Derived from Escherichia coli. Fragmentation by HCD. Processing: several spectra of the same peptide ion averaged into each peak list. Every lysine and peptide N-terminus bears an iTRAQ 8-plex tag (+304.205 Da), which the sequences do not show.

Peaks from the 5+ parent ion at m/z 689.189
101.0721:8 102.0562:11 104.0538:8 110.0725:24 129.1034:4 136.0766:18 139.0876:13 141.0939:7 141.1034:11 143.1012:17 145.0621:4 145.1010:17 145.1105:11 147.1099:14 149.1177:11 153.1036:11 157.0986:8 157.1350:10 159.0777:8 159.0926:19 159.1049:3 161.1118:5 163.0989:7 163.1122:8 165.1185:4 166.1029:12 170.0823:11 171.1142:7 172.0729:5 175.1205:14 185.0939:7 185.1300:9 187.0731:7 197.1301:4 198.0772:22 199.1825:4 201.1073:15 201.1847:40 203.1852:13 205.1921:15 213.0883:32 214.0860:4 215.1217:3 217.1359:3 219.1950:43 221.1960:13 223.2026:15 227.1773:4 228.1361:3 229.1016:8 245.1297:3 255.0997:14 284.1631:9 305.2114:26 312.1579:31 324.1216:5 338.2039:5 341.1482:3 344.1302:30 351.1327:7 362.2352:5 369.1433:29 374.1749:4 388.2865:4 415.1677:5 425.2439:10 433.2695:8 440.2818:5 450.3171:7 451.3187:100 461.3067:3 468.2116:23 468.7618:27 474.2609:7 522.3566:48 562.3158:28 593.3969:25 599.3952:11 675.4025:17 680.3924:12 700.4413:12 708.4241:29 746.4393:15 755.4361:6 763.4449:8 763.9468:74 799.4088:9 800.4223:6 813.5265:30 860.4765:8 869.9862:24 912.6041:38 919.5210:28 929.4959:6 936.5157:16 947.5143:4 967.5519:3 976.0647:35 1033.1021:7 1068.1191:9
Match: GAELANSFKPDVIIALGGGSPMDAAK [confident]
PTMs: only the fixed ones; Molecular formula: C132[13C]21H253N38[15N]3O45S; Calculated monoisotopic mass: 3440.9106 Da; Intensity explained: 44%; Cleavages seen: 17 of 25; Protein: Bifunctional aldehyde-alcohol dehydrogenase AdhE (adhE, P0A9Q7); Taxon: Escherichia coli
Ion assignments: imm(E) = 102.0562 | imm(M) = 104.0538 | GGG internal = 172.0729 | LGG internal = 228.1361 | intact tag = 305.2114 | PDV internal = 312.1579 | PMD internal = 344.1302 | b1 = 362.2352 | PMDA internal = 415.1677 | PDVI internal = 425.2439 | b2 = 433.2695 | y1 = 451.3187 | y6++ = 468.7618 | y2 = 522.3566 | b3 = 562.3158 | y3 = 593.3969 | b4 = 675.4025 | y4 = 708.4241 | b5 = 746.4393 | b9-NH3++ = 755.4361 | b9++ = 763.9468 | b6 = 860.4765 | b11++ = 869.9862 | b12++ = 919.5210 | b7-H2O = 929.4959 | y6 = 936.5157 | b7 = 947.5143 | b13-NH3++ = 967.5519 | b13++ = 976.0647 | b15++ = 1068.1191